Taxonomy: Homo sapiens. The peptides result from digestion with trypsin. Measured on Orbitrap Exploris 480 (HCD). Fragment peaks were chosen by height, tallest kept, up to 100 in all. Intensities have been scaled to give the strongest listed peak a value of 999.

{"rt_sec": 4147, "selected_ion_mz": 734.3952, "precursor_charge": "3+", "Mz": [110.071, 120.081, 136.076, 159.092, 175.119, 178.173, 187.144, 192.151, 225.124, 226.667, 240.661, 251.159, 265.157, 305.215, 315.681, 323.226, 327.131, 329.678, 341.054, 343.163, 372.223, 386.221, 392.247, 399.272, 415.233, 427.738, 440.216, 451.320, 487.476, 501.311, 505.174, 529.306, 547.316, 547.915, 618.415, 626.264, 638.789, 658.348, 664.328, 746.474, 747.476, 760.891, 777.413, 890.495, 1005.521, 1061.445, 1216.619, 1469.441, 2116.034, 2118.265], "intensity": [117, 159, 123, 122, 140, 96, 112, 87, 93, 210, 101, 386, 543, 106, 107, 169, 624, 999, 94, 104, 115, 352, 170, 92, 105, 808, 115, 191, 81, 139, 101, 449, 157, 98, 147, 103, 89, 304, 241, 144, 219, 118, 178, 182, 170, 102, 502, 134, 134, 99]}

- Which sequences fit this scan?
  (tmtpro)-SHELTIPNDLIGC(mmts)IIGR 0.99

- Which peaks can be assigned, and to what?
  y1 +R 175.119
y6 664.328
y7 +I 777.413
y8 +L 890.495
y9 +D 1005.521
y11 +PN 1216.619
b1 +(tmtpro)-S 392.247
b2 +H 529.306
b2++ 265.157
b3 +E 658.348
b3++ 329.678
b4++ +L 386.221
b5-H2O++ 427.738
a2 501.311
PND internal 327.131
NDL internal 343.163
IPND internal 440.216
immonium H 110.071
whole tag 305.215

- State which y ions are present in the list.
  y1, y6, y7, y8, y9 and y11.